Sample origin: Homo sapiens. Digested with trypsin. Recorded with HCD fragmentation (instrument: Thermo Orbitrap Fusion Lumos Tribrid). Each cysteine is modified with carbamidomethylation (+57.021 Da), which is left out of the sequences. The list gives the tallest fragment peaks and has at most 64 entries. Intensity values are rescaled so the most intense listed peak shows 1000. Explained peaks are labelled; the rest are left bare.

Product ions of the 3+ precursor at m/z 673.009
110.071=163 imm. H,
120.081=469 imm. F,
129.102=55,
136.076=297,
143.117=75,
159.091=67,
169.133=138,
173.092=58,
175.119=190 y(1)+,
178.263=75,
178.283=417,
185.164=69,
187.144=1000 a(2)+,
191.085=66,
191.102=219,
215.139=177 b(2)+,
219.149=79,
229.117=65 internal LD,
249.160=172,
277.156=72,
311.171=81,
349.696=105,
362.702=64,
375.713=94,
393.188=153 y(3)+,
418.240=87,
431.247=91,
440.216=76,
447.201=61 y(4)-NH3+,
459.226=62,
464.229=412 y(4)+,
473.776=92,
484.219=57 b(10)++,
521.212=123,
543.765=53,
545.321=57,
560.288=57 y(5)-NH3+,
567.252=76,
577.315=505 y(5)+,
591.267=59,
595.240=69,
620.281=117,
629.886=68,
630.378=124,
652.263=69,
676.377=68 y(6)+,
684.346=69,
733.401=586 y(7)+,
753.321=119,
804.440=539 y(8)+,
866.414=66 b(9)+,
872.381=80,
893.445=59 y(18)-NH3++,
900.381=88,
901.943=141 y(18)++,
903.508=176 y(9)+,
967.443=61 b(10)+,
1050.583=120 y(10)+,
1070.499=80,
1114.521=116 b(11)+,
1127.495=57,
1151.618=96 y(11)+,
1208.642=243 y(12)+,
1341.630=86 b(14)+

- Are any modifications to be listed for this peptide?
  No, nothing to report.

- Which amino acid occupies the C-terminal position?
  Arginine, R.

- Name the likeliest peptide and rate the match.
  TLDDGLGHGTFVAGVIASMR
P(correct): 99%